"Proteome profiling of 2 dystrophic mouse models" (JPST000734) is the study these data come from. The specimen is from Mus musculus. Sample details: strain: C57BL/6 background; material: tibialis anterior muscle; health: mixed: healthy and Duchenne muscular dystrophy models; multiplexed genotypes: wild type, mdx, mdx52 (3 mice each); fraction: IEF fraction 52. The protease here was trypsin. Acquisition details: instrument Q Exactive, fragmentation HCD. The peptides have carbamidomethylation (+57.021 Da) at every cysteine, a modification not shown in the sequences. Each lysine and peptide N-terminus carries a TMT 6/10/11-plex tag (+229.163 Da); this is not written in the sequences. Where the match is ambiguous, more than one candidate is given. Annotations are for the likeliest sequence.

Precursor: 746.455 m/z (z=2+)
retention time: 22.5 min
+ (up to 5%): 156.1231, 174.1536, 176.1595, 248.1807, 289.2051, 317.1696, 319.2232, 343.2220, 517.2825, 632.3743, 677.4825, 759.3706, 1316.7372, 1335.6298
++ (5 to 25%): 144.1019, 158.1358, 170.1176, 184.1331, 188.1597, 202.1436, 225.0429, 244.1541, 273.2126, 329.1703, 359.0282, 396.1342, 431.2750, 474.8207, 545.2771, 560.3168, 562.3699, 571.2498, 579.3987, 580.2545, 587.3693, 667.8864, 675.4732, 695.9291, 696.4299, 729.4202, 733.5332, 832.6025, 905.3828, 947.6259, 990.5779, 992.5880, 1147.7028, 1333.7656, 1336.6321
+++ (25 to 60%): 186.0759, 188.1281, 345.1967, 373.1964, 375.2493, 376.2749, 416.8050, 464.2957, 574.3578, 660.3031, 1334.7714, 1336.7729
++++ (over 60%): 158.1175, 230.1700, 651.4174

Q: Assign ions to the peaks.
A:
376.2749 → y1 +K
733.5332 → y2 +K
832.6025 → y3 +V
947.6259 → y4 +D
1147.7028 → y6 +AE
574.3578 → y6++
345.1967 → b1 +D
545.2771 → b3 +AE
660.3031 → b4 +D
759.3706 → b5 +V
517.2825 → a3
230.1700 → cleaved tag

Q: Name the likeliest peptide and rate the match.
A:
  DAEDVKK (confidence 0.95)

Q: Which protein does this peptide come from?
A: Serine/threonine-protein kinase N1 (Pkn1, P70268), residues 868 to 874; the same sequence is also encoded elsewhere (other genes: 1).